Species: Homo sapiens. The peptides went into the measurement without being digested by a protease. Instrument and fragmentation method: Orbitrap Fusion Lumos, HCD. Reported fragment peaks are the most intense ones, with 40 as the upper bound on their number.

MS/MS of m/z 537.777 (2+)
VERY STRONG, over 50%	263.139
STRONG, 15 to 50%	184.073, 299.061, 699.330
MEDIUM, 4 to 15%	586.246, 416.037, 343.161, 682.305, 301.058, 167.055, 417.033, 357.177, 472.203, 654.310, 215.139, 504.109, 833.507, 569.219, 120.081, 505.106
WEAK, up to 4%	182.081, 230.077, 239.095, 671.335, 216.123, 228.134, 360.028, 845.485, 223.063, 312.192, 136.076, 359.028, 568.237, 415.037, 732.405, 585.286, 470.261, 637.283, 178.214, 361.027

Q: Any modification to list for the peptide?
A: The answer is no.

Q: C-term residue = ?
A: It is phenylalanine (F).

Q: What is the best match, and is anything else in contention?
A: NDLENIIPF, probability 0.99

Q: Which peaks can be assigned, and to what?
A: 263.139: y2, 699.330: b6, 586.246: b5, 343.161: b3, 682.305: b6-NH3, 357.177: internal-LEN, 472.203: b4, 569.219: b5-NH3, 120.081: imm F, 230.077: b2, 671.335: a6, 228.134: internal-NI, 568.237: b5-H2O, 470.261: internal-LENI

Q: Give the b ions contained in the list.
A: b2, b3, b4, b5 and b6.

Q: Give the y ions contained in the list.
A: y2.

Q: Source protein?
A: Microsomal glutathione S-transferase 1 (MGST1, P10620), residues 78 to 86.

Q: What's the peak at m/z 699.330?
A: At m/z 699.330 the ion is b6, which denotes the first 6 residues (NDLENI), charge 1+.